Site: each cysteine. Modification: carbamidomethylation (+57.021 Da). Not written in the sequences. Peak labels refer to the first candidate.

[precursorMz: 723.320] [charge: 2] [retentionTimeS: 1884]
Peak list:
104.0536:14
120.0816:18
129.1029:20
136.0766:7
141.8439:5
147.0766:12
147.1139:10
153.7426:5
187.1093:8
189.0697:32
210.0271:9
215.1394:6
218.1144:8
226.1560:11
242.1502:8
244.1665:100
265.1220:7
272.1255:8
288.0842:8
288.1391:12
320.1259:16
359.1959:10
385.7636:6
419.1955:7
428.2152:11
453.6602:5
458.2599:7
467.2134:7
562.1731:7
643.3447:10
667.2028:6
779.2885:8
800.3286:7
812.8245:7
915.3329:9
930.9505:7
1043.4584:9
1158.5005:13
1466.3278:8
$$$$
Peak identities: 147.1139 [y1 +K], 244.1665 [y2 +P], 359.1959 [y3 +D], 458.2599 [y4 +V], 643.3447 [y6 +NA], 1043.4584 [y10], 1158.5005 [y11 +D], 189.0697 [b2 +MG], 288.1391 [b3 +V], 129.1029 [y1-18], 226.1560 [y2-18], 272.1255 [int GVD], 288.0842 [int DGD], 104.0536 [M immonium]
Likeliest peptide: MGVDGDNNNAVDPK
Confidence in the match: high, 99%
Intensity explained: 56% | From protein: Actin-related protein 4 (AXG93_4685s1000, A0A176WKC8) | Taxon: Marchantia polymorpha | Precursor neutral mass: 1444.625 Da | Order not fixed by the main ion series: M1-G2, G5-N8, N9-A10

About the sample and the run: The analysed material came from Marchantia polymorpha. enzyme=trypsin. Fragmentation: HCD; instrument: Q Exactive.